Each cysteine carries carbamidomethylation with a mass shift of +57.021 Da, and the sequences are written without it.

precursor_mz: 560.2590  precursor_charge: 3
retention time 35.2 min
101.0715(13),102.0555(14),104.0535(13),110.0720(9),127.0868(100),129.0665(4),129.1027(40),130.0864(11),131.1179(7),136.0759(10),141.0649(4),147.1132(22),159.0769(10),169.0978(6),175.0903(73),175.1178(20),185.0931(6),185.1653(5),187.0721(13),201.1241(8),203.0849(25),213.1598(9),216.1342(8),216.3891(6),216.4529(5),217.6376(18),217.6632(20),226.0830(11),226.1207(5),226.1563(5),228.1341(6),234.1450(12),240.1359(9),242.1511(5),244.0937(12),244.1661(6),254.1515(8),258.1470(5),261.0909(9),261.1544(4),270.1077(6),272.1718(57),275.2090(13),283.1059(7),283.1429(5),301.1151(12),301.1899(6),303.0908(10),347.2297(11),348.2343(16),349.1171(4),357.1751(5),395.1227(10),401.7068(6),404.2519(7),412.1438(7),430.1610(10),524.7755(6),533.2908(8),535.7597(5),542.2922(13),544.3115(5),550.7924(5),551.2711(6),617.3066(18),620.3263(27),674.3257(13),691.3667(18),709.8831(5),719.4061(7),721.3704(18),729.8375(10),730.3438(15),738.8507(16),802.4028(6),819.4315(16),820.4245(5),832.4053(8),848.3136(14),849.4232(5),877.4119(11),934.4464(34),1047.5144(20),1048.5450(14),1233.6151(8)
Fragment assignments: 147.1132 = y1 +K; 275.2090 = y2 +K; 404.2519 = y3 +E; 533.2908 = y4 +E; 620.3263 = y5 +S; 691.3667 = y6 +A; 819.4315 = y7 +Q; 934.4464 = y8 +D; 1047.5144 = y9 +I; 1233.6151 = y11 +GE; 617.3066 = y11++; 674.3257 = y12++ +N; 738.8507 = y13++ +E; 203.0849 = b2 +AM; 129.1027 = y1-H2O; 130.0864 = y1-NH3; 258.1470 = y4-H2O++; 802.4028 = y7-NH3; 401.7068 = y7-NH3++; 729.8375 = y13-H2O++; 730.3438 = y13-NH3++; 175.0903 = a2; 283.1059 = internal ENG-H2O; 301.1151 = internal ENG; 430.1610 = internal ENGE; 101.0715 = imm Q; 102.0555 = imm E; 104.0535 = imm M
Best candidate: AMENGEIDQASEEKK, 99%
Mods: none
Calculated mass: 1677.7516 Da
Error: +2.1 ppm
Matched intensity: 43%
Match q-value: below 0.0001

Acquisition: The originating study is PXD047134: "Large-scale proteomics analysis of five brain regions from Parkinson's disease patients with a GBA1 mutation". organism=Homo sapiens. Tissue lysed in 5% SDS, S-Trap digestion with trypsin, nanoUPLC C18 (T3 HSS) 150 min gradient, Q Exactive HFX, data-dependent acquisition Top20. Protease used: trypsin. Precursor fragmentation: HCD.